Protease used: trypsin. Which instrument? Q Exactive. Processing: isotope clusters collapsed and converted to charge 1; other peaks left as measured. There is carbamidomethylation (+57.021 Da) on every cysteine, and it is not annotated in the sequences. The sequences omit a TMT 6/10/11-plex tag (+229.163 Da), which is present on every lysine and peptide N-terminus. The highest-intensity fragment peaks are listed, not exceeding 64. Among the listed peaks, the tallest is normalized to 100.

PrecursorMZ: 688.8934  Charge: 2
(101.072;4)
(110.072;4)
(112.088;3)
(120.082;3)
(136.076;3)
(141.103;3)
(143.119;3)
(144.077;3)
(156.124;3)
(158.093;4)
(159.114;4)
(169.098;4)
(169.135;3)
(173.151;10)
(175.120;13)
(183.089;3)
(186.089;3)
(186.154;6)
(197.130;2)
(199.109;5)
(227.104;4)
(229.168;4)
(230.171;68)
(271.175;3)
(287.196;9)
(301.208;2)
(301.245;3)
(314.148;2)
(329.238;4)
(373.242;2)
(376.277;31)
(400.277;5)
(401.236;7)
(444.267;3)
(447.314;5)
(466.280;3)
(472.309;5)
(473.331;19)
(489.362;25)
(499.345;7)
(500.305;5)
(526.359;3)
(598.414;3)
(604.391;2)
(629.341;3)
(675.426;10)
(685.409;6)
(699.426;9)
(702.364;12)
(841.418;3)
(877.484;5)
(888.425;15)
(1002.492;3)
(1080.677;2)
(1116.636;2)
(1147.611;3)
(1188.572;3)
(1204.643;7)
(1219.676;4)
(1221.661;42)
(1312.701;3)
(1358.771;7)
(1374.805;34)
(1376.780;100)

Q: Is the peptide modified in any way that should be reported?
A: No modification to report.

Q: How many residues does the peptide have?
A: Length: 9 residues.

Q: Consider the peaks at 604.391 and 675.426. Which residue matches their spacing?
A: The observed gap, 71.035, agrees with the residue mass of alanine (A), 71.037.

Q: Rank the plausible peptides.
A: GNVSDADLK
Certainty: 99%
Could also be: none close

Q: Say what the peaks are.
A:
precursor: 1376.780
cleaved tag: 230.171
y1: 376.277
y2: 489.362
b7: 888.425
b5: 702.364
y4: 675.426
b1: 287.196
b2: 401.236
a3: 472.309
y6: 877.484
b3: 500.305
y3: 604.391
a2: 373.242

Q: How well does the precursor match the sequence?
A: Error in ppm: +0.7 (calculated m/z 688.8929).

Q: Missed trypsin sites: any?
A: No missed sites.